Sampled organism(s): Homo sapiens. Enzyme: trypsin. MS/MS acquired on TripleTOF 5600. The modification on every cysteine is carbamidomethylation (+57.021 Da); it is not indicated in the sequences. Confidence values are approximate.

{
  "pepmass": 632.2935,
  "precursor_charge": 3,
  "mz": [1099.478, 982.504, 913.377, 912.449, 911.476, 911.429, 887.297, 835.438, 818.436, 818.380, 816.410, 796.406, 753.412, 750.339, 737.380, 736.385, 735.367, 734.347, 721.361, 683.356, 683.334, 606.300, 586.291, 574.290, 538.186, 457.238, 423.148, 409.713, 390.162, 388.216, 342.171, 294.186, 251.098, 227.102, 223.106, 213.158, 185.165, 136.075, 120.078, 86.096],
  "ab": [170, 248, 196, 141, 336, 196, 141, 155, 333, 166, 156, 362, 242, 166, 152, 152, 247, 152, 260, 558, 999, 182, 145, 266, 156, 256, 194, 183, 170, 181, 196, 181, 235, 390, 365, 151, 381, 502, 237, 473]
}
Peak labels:
mz,ion
294.186,y2
457.238,y3
586.291,y4
683.334,y5
342.171,y5++
982.504,y8
213.158,b2
750.339,b7
913.377,b8
1099.478,b10
185.165,a2
423.148,int SYGD
86.096,imm L/I
136.075,imm Y
Plausible peptides:
  VISYGDDYADLPEYFK, probability 99%
Formula: C89H123N17O29
Share of listed intensity explained: 41%
Bond coverage: 8 of 15
Protein match: Protein FAM118B (FAM118B, Q9BPY3)
Taxon: Homo sapiens